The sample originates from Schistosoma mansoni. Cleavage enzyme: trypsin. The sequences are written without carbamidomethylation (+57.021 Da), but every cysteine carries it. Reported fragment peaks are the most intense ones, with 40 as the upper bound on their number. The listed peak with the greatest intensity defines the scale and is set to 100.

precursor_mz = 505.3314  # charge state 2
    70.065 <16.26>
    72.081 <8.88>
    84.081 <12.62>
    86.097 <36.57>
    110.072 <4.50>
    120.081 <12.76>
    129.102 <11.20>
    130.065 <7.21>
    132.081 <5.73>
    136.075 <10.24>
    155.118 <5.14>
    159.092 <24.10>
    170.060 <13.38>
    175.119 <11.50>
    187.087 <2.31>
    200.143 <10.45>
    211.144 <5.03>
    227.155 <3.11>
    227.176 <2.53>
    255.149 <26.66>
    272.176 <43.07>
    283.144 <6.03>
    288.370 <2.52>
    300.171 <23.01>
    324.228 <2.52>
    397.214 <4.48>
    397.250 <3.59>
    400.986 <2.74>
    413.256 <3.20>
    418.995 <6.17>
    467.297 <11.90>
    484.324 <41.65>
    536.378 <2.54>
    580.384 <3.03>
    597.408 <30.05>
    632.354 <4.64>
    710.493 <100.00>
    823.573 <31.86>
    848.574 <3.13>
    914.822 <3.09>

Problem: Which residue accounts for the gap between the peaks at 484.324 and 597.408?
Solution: The gap equals 113.084 and corresponds to leucine or isoleucine (L/I), which has a residue mass of 113.084.

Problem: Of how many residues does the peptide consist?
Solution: 8 residues in total.

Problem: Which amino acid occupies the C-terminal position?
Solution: R, that is, arginine.

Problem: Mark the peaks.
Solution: y6 = 710.493 | a2 = 272.176 | y4 = 484.324 | L/I immonium = 86.097 | y7 = 823.573 | y5 = 597.408 | W immonium = 159.092 | b2 = 300.171 | P immonium = 70.065 | y4-17 = 467.297 | y1 = 175.119 | V immonium = 72.081 | int LP = 211.144 | b3 = 413.256 | y5-17 = 580.384 | int LI = 227.176 | int ILP = 324.228

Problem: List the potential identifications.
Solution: WLILPIVR (prob. 99%)